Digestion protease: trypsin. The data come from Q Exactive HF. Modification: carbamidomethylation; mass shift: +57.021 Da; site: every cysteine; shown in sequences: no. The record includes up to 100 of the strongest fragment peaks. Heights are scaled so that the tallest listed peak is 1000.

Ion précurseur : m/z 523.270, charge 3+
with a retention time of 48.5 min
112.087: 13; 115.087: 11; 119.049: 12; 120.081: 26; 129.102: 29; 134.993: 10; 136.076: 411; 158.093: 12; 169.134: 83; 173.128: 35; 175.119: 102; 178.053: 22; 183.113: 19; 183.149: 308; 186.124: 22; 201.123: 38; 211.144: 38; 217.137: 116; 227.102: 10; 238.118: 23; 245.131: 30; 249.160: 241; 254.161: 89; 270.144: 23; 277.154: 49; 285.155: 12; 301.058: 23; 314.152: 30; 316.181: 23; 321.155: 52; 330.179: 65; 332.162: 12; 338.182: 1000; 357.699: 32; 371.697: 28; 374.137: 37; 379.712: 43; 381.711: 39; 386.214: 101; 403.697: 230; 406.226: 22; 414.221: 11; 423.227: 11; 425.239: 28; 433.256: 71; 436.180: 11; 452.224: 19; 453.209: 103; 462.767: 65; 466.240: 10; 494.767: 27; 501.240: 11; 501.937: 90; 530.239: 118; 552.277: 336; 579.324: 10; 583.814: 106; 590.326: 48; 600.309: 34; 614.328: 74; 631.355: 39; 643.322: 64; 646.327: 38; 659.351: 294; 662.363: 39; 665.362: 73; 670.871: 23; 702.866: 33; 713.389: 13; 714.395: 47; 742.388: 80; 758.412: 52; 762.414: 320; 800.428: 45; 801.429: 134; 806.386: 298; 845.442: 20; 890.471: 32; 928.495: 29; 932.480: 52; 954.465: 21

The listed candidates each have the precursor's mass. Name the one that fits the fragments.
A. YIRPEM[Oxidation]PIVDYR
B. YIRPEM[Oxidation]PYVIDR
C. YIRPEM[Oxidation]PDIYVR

A
Ion types: b and y; matched: 16 for A, 13 for B and 13 for C.

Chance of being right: 99%
Fragment assignments:
ion	m/z
R-NH3 immonium	112.087
Y immonium	136.076
y1-NH3	158.093
y1	175.119
int. PI-CO	183.149
int. PI	211.144
int. PE	227.102
a2	249.160
int. RP	254.161
b2	277.154
y2-NH3	321.155
b5^2	330.179
y2	338.182
int. PEM[Oxidation]	374.137
y6^2	381.711
b6^2	403.697
int. PIVD	425.239
b3	433.256
y3-NH3	436.180
b7^2	452.224
y3	453.209
precursor-CH4SO^3	501.937
int. RPEM[Oxidation]	530.239
y4	552.277
y10-CH4SO^2	614.328
a5	631.355
y10^2	646.327
b5	659.351
y5	665.362
y11-CH4SO^2	670.871
y11^2	702.866
b6-CH4SO	742.388
y6	762.414
b6	806.386
Probable second peptide in the scan: IMSIVDPNR, charge 2, m/z 522.78; its peaks: b2 245.131, b3 332.162, y3 386.214, y4 501.240, y5 600.309, y6 713.389, y7 800.428